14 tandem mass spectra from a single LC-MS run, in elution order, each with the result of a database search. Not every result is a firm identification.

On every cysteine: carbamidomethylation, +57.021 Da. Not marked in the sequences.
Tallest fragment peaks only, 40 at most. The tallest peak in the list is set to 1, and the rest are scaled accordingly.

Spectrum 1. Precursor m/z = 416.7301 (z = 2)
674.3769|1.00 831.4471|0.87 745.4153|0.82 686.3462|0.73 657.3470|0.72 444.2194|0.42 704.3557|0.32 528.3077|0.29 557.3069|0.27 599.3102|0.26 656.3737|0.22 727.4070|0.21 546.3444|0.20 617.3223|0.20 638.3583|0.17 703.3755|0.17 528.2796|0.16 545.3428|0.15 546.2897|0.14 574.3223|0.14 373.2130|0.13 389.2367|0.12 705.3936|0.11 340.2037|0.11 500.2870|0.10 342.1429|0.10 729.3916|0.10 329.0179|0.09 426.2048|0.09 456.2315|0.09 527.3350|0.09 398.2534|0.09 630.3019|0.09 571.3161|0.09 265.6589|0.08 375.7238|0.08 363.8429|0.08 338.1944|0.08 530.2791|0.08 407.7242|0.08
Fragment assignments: 389.2367 (y3 +IEK); 545.3428 (y4 +R); 674.3769 (y5 +E); 745.4153 (y6 +A); 373.2130 (y6(2+)); 444.2194 (b4); 557.3069 (b5 +I); 686.3462 (b6 +E); 527.3350 (y4-H2O); 528.3077 (y4-NH3); 656.3737 (y5-H2O); 657.3470 (y5-NH3); 727.4070 (y6-H2O); 426.2048 (b4-H2O); 407.7242 (p-H2O(2+)); 528.2796 (ERIE internal)
Likeliest peptide: SAERIEK (prob. 99%)
Calculated monoisotopic mass: 831.4450 Da | Mass error: +0.7 ppm | Cleavages seen: 6 of 6 | Protein match: Thiol:disulfide interchange protein dsbA (CCNA_00379, A0A0H3C562) | Organism: Caulobacter vibrioides

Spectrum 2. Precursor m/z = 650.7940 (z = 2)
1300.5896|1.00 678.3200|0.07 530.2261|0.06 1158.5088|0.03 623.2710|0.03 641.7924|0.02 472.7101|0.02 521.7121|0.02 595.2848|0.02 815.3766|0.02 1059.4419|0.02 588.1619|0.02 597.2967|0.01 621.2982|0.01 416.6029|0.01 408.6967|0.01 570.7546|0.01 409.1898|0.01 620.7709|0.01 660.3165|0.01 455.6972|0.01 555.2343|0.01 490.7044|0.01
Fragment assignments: 621.2982 (y7); 678.3200 (y8 +G); 815.3766 (y9 +H); 472.7101 (y10(2+) +E); 1059.4419 (y11 +D); 530.2261 (y11(2+)); 1158.5088 (y12 +V); 623.2710 (b6); 660.3165 (y8-H2O); 521.7121 (y11-NH3(2+)); 570.7546 (y12-H2O(2+)); 595.2848 (a6); 641.7924 (p-H2O(2+)); 1300.5896 (p)
Likeliest peptide: AAVDEHGSGSGGTR (prob. 90%)
Calculated monoisotopic mass: 1299.5804 Da | Mass error: -5.3 ppm | Cleavages seen: 6 of 13 | Protein match: 5-aminolevulinate synthase (CCNA_01417, A0A0H3C6H4) | Organism: Caulobacter vibrioides

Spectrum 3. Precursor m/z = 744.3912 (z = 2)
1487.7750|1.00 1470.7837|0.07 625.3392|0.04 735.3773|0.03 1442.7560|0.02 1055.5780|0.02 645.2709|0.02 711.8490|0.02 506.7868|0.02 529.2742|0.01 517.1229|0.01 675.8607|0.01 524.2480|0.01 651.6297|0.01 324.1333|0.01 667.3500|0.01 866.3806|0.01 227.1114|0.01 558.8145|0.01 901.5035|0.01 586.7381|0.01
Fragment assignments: 901.5035 (y8); 1055.5780 (y10 +PG); 625.3392 (y12(2+) +GH); 675.8607 (y13(2+) +T); 667.3500 (y13-NH3(2+)); 735.3773 (p-H2O(2+)); 1487.7750 (p)
Likeliest peptide: HTGHPGGIKETTPR (prob. 90%)
Calculated monoisotopic mass: 1486.7641 Da | Mass error: +2.5 ppm | Cleavages seen: 4 of 13 | Protein match: Large ribosomal subunit protein uL13 (rplM, A0A0H3C7X8) | Organism: Caulobacter vibrioides

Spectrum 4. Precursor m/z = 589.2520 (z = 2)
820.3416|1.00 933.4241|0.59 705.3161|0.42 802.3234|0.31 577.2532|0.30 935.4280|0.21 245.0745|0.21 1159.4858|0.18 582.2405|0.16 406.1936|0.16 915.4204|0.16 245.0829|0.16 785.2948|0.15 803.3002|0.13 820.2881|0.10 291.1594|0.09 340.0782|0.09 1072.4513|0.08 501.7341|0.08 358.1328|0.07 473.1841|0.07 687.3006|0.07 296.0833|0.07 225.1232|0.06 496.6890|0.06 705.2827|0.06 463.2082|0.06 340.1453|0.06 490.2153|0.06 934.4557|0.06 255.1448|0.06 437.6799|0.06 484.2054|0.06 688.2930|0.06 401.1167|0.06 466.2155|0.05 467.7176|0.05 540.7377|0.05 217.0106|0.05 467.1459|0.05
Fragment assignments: 291.1594 (y3 +GSK); 406.1936 (y4 +D); 463.2082 (y5 +G); 577.2532 (y6 +N); 705.3161 (y7 +Q); 820.3416 (y8 +D); 933.4241 (y9 +L); 245.0745 (b2 +DE); 473.1841 (b4 +LD); 687.3006 (y7-H2O); 688.2930 (y7-NH3); 802.3234 (y8-H2O); 803.3002 (y8-NH3); 915.4204 (y9-H2O); 340.1453 (b3-H2O); 358.1328 (DQN internal)
Likeliest peptide: DELDQNGDGSK (prob. 99%)
Calculated monoisotopic mass: 1176.4895 Da | Mass error: -0.0 ppm | Cleavages seen: 7 of 10 | Protein match: Glycosyltransferase (CCNA_00466, A0A0H3C5G9) | Organism: Caulobacter vibrioides

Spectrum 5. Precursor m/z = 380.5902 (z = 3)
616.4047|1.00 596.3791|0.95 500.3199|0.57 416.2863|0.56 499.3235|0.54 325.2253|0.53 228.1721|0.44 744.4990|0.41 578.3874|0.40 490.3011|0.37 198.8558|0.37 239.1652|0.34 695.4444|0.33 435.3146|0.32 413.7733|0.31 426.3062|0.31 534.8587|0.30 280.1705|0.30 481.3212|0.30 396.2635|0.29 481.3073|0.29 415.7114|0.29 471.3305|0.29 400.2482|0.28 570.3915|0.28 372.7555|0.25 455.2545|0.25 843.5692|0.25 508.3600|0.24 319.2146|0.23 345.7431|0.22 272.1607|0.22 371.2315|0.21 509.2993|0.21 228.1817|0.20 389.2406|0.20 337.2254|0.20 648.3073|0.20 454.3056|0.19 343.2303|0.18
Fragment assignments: 416.2863 (y4); 616.4047 (y6 +VT); 744.4990 (y7 +K); 372.7555 (y7(2+)); 843.5692 (y8 +V); 534.8587 (y10(2+) +KP); 396.2635 (b4); 228.1721 (y2-H2O); 499.3235 (y5-H2O); 413.7733 (y8-NH3(2+)); 280.1705 (b3-NH3); 272.1607 (VTA internal); 325.2253 (KPV internal); 371.2315 (VTAV internal); 596.3791 (PVKVTA internal)
Likeliest peptide: AKPVKVTAVVK (prob. 98%)
Calculated monoisotopic mass: 1138.7438 Da | Mass error: +4.4 ppm | Cleavages seen: 5 of 10 | Protein match: Copper(I)-binding protein (CCNA_03617, A0A0H3CFF5) | Organism: Caulobacter vibrioides

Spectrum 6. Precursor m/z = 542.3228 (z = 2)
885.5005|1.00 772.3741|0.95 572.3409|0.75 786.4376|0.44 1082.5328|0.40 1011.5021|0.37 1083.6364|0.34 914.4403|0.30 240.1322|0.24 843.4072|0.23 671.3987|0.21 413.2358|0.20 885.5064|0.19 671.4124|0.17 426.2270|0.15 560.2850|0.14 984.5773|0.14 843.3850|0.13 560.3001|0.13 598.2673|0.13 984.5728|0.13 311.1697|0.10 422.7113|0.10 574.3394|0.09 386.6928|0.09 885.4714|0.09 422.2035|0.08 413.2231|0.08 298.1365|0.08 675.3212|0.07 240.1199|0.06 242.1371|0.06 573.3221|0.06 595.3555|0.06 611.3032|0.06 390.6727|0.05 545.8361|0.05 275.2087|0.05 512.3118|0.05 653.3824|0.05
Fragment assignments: 275.2087 (y2 +KK); 572.3409 (y5 +PAE); 671.4124 (y6 +V); 786.4376 (y7 +D); 885.5064 (y8 +V); 984.5728 (y9 +V); 413.2358 (b4); 512.3118 (b5 +V); 1083.6364 (p)
Likeliest peptide: VVVDVPAEKK (prob. 99%)
Calculated monoisotopic mass: 1082.6336 Da | Mass error: -2.3 ppm | Cleavages seen: 6 of 9 | Protein match: DUF2987 domain-containing protein (CCNA_02338, A0A0H3C8T8) | Organism: Caulobacter vibrioides
Probable co-eluting peptide: APAAPDFTHR, charge 2, m/z 541.77; its peaks: 311.1697 (b4); 413.2231 (y3); 675.3212 (y5); 772.3741 (y6); 843.4072 (y7); 1011.5021 (y9)

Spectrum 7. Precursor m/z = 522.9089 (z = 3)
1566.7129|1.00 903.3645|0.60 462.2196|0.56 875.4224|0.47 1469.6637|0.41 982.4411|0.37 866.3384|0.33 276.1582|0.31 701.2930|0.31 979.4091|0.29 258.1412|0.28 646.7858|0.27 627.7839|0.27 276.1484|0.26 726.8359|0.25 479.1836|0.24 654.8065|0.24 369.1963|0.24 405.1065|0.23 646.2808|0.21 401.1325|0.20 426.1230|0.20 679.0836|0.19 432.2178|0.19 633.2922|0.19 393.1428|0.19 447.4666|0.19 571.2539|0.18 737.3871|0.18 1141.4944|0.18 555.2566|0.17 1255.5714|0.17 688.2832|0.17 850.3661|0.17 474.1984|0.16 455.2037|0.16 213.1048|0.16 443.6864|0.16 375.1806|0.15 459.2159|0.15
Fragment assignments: 276.1582 (y2 +EK); 276.1484 (y5(2+) +AGF); 627.7839 (y12(2+)); 258.1412 (y2-H2O)
Likeliest peptide: VNVTSDADVDAGFEK (prob. 60%)

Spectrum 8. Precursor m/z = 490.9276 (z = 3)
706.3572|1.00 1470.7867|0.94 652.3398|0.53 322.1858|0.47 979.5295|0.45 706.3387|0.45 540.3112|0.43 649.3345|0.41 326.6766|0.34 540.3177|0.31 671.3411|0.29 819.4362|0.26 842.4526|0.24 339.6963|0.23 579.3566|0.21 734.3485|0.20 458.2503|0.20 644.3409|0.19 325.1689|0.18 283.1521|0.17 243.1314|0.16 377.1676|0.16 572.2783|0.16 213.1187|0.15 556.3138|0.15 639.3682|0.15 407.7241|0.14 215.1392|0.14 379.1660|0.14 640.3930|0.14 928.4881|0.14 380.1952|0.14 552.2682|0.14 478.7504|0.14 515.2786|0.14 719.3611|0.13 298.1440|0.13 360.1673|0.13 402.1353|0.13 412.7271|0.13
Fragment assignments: 322.1858 (y2 +FR); 552.2682 (y4 +TE); 649.3345 (y5 +P); 325.1689 (y5(2+)); 706.3572 (y6 +G); 819.4362 (y7 +L); 478.7504 (y8(2+) +H); 515.2786 (b5); 652.3398 (b6 +H); 326.6766 (b6(2+)); 380.1952 (EIH internal)
Likeliest peptide: SGKEIHLGPTEFR (prob. 99%)
Calculated monoisotopic mass: 1469.7627 Da | Mass error: -1.2 ppm | Cleavages seen: 6 of 12 | Protein match: Phosphate regulon transcriptional regulatory protein PhoB (phoB, A0A0H3C4Z4) | Organism: Caulobacter vibrioides

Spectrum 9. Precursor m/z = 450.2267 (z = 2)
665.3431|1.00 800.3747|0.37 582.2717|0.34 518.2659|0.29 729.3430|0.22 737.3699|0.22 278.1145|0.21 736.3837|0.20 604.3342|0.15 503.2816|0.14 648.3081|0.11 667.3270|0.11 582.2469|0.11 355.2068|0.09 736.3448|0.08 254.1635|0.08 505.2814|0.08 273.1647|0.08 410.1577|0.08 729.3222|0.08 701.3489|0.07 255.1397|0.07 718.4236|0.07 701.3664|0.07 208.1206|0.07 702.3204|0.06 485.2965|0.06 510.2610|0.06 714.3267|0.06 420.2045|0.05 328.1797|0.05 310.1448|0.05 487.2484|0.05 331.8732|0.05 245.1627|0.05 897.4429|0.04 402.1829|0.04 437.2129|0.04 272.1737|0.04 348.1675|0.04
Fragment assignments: 272.1737 (y2 +PR); 582.2717 (y4 +YM(+15.99)); 729.3430 (y5 +F); 800.3747 (y6 +A); 254.1635 (y2-H2O); 355.2068 (y3-CH4SO); 402.1829 (y3-NH3); 665.3431 (y5-CH4SO)
Likeliest peptide: VAFYM(+15.99)PR (prob. 99%)
Calculated monoisotopic mass: 898.4371 Da | Mass error: +1.9 ppm | Cleavages seen: 4 of 6 | Protein match: Beta-barrel assembly machine (BAM) protein BamE (bamE, A0A0H3C826) | Organism: Caulobacter vibrioides

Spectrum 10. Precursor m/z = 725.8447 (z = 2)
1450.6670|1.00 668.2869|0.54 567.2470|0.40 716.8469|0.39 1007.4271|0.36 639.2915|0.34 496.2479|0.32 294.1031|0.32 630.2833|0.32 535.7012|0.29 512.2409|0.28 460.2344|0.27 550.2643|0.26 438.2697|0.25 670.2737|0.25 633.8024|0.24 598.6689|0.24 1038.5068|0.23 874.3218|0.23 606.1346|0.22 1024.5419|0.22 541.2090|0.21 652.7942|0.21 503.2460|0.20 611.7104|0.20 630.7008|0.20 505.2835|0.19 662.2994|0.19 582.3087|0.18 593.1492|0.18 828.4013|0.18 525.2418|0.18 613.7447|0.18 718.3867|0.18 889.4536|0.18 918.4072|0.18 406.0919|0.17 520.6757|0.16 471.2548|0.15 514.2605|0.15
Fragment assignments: 567.2470 (y5); 668.2869 (y6 +T); 503.2460 (y9-NH3(2+)); 716.8469 (p-H2O(2+))
Likeliest peptide: GAGNEIQLTDSM(+15.99)AK (prob. 60%)

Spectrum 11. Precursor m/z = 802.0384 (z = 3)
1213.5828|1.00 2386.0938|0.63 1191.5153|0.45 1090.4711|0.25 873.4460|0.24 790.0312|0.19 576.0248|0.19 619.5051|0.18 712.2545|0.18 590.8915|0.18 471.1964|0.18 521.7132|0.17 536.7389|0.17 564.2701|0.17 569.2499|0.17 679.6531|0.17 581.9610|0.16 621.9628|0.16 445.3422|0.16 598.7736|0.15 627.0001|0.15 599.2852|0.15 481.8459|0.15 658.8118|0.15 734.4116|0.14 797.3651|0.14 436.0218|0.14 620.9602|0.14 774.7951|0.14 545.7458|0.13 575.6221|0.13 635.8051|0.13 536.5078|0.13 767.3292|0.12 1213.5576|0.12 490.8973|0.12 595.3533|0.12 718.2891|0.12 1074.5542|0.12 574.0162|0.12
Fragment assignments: 873.4460 (y8); 1213.5828 (y11 +PDQ); 718.2891 (b6); 1090.4711 (b10); 1191.5153 (b11 +T); 598.7736 (y11-NH3(2+))
Likeliest peptide: AM(+15.99)EQQNGTTLTPDQAVEQGVDR (prob. 60%)

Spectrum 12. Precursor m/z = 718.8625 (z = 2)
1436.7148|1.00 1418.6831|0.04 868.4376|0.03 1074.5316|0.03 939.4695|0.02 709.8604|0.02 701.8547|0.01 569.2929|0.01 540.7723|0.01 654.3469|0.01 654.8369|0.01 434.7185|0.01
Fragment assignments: 569.2929 (y5); 540.7723 (y9(2+)); 654.3469 (y11(2+) +AR); 868.4376 (b7); 434.7185 (b7(2+)); 939.4695 (b8 +A); 709.8604 (p-H2O(2+)); 1436.7148 (p)
Likeliest peptide: EARPLWDAYSTK (prob. 90%)
Calculated monoisotopic mass: 1435.7096 Da | Mass error: +0.6 ppm | Cleavages seen: 4 of 11 | Protein match: Membrane alanine aminopeptidase (CCNA_01202, A0A0H3C5Y0) | Organism: Caulobacter vibrioides

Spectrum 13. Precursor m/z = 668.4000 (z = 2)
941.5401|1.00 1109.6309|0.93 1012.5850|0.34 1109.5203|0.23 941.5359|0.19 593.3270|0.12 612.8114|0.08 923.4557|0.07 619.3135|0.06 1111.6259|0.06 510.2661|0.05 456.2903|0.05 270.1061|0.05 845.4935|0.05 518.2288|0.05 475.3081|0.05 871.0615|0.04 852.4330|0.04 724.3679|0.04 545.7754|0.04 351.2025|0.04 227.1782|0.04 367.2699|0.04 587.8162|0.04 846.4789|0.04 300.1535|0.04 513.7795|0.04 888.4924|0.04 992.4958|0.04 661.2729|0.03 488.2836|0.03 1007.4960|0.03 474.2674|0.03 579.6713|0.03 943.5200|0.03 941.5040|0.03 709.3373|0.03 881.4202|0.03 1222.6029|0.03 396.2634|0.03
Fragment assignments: 941.5401 (y9); 1012.5850 (y10 +A); 1109.6309 (y11 +P); 227.1782 (b2 +LI); 456.2903 (y4-H2O)
Likeliest peptide: LIPAPGAELVSLR (prob. 90%)
Calculated monoisotopic mass: 1334.7922 Da | Mass error: -5.0 ppm | Cleavages seen: 3 of 12 | Protein match: Vacuolar membrane protease (CCNA_03445, A0A0H3CEY6) | Organism: Caulobacter vibrioides

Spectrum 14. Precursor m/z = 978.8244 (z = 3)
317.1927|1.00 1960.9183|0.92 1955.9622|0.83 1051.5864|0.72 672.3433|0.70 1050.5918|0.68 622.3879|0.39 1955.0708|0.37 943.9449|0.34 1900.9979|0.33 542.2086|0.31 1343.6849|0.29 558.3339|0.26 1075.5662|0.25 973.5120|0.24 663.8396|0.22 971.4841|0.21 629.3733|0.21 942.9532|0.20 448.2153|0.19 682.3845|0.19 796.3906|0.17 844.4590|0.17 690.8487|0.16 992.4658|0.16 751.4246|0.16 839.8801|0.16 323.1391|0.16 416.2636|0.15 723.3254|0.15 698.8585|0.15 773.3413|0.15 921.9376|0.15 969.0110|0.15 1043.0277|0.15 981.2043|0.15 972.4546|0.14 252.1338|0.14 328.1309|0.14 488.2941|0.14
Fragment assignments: 317.1927 (y3 +AAR); 416.2636 (y4 +V); 558.3339 (y6 +AA); 629.3733 (y7 +A); 844.4590 (y9 +QS); 973.5120 (y10 +E); 1343.6849 (y14); 672.3433 (y14(2+)); 942.9532 (y19(2+)); 992.4658 (y20(2+) +V); 1050.5918 (b10); 663.8396 (y14-NH3(2+)); 698.8585 (y15-H2O(2+)); 542.2086 (PEEDA internal); 622.3879 (PLNVVV internal); 1051.5864 (b10 isotope)
Likeliest peptide: EEGLPLNVVVPEEDAPTATEQSAAAVAAR (prob. 90%)
Calculated monoisotopic mass: 2933.4618 Da | Mass error: -3.6 ppm | Cleavages seen: 9 of 28 | Protein match: Lysozyme (spmX, A0A0H3C9Y4) | Organism: Caulobacter vibrioides

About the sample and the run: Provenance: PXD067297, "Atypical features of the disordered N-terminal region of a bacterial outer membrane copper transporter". The sample comes from Caulobacter vibrioides NA1000. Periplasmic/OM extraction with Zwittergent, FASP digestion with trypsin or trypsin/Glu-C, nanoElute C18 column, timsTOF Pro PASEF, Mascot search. Sample details: strain: NA1000; medium: PYE. Protein digestion was performed with trypsin. Measured on timsTOF Pro.